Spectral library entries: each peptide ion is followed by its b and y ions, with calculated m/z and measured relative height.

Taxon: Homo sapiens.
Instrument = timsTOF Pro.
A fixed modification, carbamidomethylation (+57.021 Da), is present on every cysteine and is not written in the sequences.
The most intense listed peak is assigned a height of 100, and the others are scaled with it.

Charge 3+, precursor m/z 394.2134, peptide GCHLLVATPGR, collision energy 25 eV
329.193,100 = y(3)
355.118,53 = b(3)
430.241,43 = y(4)
468.202,70 = b(4)
501.278,76 = y(5)
581.286,53 = b(5)
600.346,30 = y(6)

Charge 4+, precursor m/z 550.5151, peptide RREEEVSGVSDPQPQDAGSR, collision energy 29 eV
317.151,79 = y(6) 2+
365.678,44 = y(7) 2+
390.210,65 = y(4)
400.206,89 = b(6) 2+
443.723,84 = b(7) 2+
472.233,77 = b(8) 2+
505.237,52 = y(5)
521.767,56 = b(9) 2+
622.797,100 = b(11) 2+
633.295,18 = y(6)
700.337,41 = b(5)
730.348,95 = y(7)
735.353,48 = b(13) 2+
858.406,30 = y(8)
886.438,40 = b(7)

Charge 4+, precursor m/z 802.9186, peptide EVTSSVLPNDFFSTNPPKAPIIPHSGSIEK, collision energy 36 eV
229.118,62 = b(2)
276.155,77 = y(2)
330.166,35 = b(3)
427.722,100 = y(8) 2+
476.271,46 = y(4)
504.230,35 = b(5)
533.293,59 = y(5)
603.298,83 = b(6)
620.325,58 = y(6)
624.851,28 = y(12) 2+
716.383,61 = b(7)
757.384,37 = y(7)
785.951,84 = y(15) 2+
854.437,18 = y(8)
893.497,78 = y(17) 2+
927.478,85 = b(9)
937.013,55 = y(18) 2+
1010.547,70 = y(19) 2+
1141.594,46 = y(21) 2+
1177.658,43 = y(11)
1198.616,68 = y(22) 2+
1247.142,73 = y(23) 2+
1376.790,86 = y(13)

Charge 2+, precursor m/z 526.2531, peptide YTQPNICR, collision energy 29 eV
335.150,19 = y(2)
393.177,8 = b(3)
448.234,11 = y(3)
562.277,47 = y(4)
659.329,100 = y(5)
787.388,14 = y(6)
888.436,13 = y(7)

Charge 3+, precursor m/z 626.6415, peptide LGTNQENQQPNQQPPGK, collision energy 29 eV
301.187,90 = y(3)
384.704,11 = y(7) 2+
398.240,75 = y(4)
643.305,99 = b(6)
757.348,14 = b(7)
768.400,62 = y(7)
865.453,82 = y(8)
885.406,52 = b(8)
1013.465,100 = b(9)

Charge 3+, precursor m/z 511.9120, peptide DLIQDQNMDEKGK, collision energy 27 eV
332.229,55 = y(3)
354.173,59 = y(6) 2+
461.272,36 = y(4)
475.224,93 = y(8) 2+
576.299,81 = y(5)
596.767,100 = y(10) 2+
653.309,98 = y(11) 2+
665.801,45 = b(11) 2+
707.339,76 = y(6)
821.382,44 = y(7)
827.389,23 = b(7)
949.441,63 = y(8)
1064.468,54 = y(9)

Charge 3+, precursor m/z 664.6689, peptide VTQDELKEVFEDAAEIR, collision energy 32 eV
288.203,33 = y(2)
407.719,15 = b(7) 2+
417.246,23 = y(3)
444.209,21 = b(4)
472.240,23 = b(8) 2+
475.733,12 = y(8) 2+
488.283,51 = y(4)
521.774,17 = b(9) 2+
559.320,50 = y(5)
573.251,8 = b(5)
595.309,32 = b(10) 2+
653.836,12 = y(11) 2+
674.347,100 = y(6)
686.336,18 = b(6)
710.378,23 = y(12) 2+
717.343,21 = b(12) 2+
788.380,8 = b(14) 2+
803.389,80 = y(7)
814.430,15 = b(7)
832.412,19 = y(14) 2+
896.442,33 = y(15) 2+
943.473,44 = b(8)
946.965,56 = y(16) 2+
950.458,17 = y(8)
1042.542,13 = b(9)
1049.526,17 = y(9)
1178.569,15 = y(10)
1189.610,14 = b(10)
1306.664,17 = y(11)
1318.652,6 = b(11)

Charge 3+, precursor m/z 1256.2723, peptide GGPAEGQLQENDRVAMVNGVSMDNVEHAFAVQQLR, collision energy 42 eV
412.183,71 = b(5)
535.299,75 = y(9) 2+
544.320,66 = y(4)
714.426,17 = y(6)
861.494,52 = y(7)
962.453,50 = b(19) 2+
1158.565,63 = y(21) 2+
1286.150,100 = y(23) 2+

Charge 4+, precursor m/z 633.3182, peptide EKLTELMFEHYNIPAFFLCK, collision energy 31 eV
258.145,27 = b(2)
307.143,82 = y(2)
357.686,26 = y(5) 2+
371.229,26 = b(3)
393.204,20 = y(6) 2+
420.228,37 = y(3)
441.731,98 = y(7) 2+
472.277,17 = b(4)
567.296,100 = y(4)
601.319,32 = b(5)
629.810,20 = b(10) 2+
711.342,30 = b(11) 2+
714.364,46 = y(5)
714.403,13 = b(6)
768.364,31 = b(12) 2+
769.877,58 = y(12) 2+
785.401,54 = y(6)
824.906,28 = b(13) 2+
843.411,28 = y(13) 2+
845.444,8 = b(7)
882.454,75 = y(7)
908.951,22 = b(15) 2+
982.485,26 = b(16) 2+
992.512,21 = b(8)
995.538,21 = y(8)
1109.581,19 = y(9)
1121.555,15 = b(9)
1192.576,8 = b(19) 2+

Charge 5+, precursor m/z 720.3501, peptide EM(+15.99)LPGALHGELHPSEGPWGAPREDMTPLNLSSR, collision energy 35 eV
262.151,54 = y(2)
277.085,82 = b(2)
345.201,69 = y(6) 2+
349.183,58 = y(3)
390.169,48 = b(3)
393.727,91 = y(7) 2+
462.267,32 = y(4)
576.310,96 = y(5)
615.281,52 = b(6)
689.394,8 = y(6)
709.856,28 = y(12) 2+
758.383,65 = y(13) 2+
786.447,45 = y(7)
822.412,60 = y(15) 2+
836.393,91 = b(16) 2+
887.495,41 = y(8)
963.978,15 = y(17) 2+
992.489,100 = y(18) 2+
1006.470,62 = b(19) 2+
1018.535,31 = y(9)
1149.053,38 = y(21) 2+
1301.631,26 = b(12)

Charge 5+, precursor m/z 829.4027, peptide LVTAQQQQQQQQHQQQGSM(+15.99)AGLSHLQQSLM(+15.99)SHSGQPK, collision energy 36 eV
244.166,81 = y(2)
314.207,61 = b(3)
385.245,42 = b(4)
429.246,100 = y(4)
513.303,55 = b(5)
608.293,60 = y(11) 2+
641.362,48 = b(6)
653.337,88 = y(6)
728.864,86 = y(13) 2+
740.369,35 = y(7)
769.420,7 = b(7)
797.394,96 = y(14) 2+
840.910,77 = y(15) 2+
887.404,43 = y(8)
897.479,44 = b(8)
925.963,69 = y(17) 2+
1000.488,29 = y(9)
1025.537,44 = b(9)
1078.515,55 = y(20) 2+
1343.637,33 = y(12)

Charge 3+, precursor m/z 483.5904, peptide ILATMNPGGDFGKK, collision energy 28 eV
403.214,100 = y(8) 2+
460.235,95 = y(9) 2+
479.298,52 = y(4)
576.279,50 = y(11) 2+
651.346,61 = y(6)
668.340,88 = y(13) 2+
708.367,86 = y(7)
805.420,69 = y(8)

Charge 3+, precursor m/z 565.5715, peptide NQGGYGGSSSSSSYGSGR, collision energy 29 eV
319.172,83 = y(3)
376.194,100 = y(4)
539.257,58 = y(5)
626.289,70 = y(6)
634.258,71 = b(7)
713.321,58 = y(7)
800.353,60 = y(8)
887.385,76 = y(9)
974.417,44 = y(10)

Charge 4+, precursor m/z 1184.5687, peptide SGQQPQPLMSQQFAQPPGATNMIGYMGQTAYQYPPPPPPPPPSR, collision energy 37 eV
401.178,34 = b(4)
422.737,100 = y(8) 2+
519.790,81 = y(10) 2+
568.317,85 = y(11) 2+
626.289,56 = b(6)
650.362,57 = y(6)
747.415,48 = y(7)
881.452,65 = y(16) 2+
967.467,31 = b(9)
1038.573,8 = y(10)
1039.512,51 = y(19) 2+
1135.626,33 = y(11)
1206.096,45 = y(22) 2+
1298.689,8 = y(12)
1540.244,68 = y(29) 2+